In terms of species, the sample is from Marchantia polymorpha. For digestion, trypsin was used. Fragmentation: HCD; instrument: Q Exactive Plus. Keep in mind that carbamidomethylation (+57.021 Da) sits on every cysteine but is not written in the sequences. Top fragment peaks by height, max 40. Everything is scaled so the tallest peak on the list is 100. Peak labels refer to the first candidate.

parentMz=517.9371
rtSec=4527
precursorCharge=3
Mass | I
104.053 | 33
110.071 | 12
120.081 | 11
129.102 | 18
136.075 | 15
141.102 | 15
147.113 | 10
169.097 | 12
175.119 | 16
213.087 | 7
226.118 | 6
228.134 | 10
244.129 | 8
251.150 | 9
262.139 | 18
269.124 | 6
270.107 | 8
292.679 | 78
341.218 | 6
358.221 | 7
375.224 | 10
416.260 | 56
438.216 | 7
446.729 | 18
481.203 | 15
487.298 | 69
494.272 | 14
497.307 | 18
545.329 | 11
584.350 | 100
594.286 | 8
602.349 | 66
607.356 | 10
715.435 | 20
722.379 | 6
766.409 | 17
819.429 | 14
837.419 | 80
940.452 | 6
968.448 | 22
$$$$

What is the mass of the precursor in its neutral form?
1550.789 Da; that is (m/z − 1.00728) times 3.

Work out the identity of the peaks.
175.119 [y1]; 416.260 [y4]; 487.298 [y5]; 584.350 [y6]; 292.679 [y6²⁺]; 244.129 [b3]; 494.272 [b5]; 607.356 [b6]; 722.379 [b7]; 968.448 [b9]; 226.118 [b3-H2O]; 940.452 [a9]; 141.102 [internal PA-CO]; 169.097 [internal PA]; 251.150 [internal LH]; 481.203 [internal HLDD]; 104.053 [imm. M]; 110.071 [imm. H]

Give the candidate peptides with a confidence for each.
SGVLHLDDMPAGALR
Estimated confidence: 99%
Not ruled out: -

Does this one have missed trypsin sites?
There are none.

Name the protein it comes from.
BTB domain-containing protein (AXG93_4542s1420, A0A176W250), residues 144 to 158.